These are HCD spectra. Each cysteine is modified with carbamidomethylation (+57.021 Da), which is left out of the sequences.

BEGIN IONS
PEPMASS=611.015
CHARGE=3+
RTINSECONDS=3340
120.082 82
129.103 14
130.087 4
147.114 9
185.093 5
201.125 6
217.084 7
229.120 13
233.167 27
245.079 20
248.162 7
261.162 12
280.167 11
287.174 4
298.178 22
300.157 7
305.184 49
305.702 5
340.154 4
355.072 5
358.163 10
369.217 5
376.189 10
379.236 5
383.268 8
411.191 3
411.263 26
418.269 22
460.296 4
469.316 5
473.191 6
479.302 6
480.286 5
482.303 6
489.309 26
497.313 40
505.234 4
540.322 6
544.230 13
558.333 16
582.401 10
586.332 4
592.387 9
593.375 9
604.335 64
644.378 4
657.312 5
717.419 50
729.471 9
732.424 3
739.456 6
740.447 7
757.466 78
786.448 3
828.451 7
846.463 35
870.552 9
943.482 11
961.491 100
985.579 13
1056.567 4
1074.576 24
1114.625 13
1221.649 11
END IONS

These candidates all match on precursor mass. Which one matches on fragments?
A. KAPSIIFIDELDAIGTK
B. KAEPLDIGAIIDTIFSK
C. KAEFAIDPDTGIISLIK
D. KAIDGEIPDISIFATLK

Which one? A, KAPSIIFIDELDAIGTK. How many b and y ions does each candidate match? 18 for A, 2 for B, 3 for C and 1 for D.

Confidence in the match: 99%
Explained peaks: y9 at 961.49, imm. F at 120.08, b7 at 757.47, y6 at 604.34, y7 at 717.42, y3 at 305.18, b5 at 497.31, y8 at 846.46, int. IF-CO at 233.17, y5 at 489.31, int. PSII at 411.26, y10 at 1074.58, y4 at 418.27, int. PSI at 298.18, int. DE at 245.08, int. PSIIF at 558.33, y1-H2O at 129.10, b10 at 1114.63, b9 at 985.58, int. ID at 229.12, int. IF at 261.16, y11 at 1221.65, y9-H2O at 943.48, b3-NH3 at 280.17, int. FID at 376.19, int. IDE at 358.16, b6-NH3 at 593.38, b6-H2O at 592.39, b8 at 870.55, y1 at 147.11, a7 at 729.47, y8-H2O at 828.45, int. DE-CO at 217.08, y2 at 248.16, int. LDA at 300.16, b7-NH3 at 740.45, b7-H2O at 739.46, int. DELD at 473.19, b5-H2O at 479.30, y4-NH3^2+ at 201.13, b6^2+ at 305.70, a5 at 469.32, b7^2+ at 379.24, int. PS at 185.09, b5-NH3 at 480.29, int. APSI at 369.22, y3-H2O at 287.17, y1-NH3 at 130.09, int. IDE-H2O at 340.15, y10-H2O at 1056.57, int. FIDE at 505.23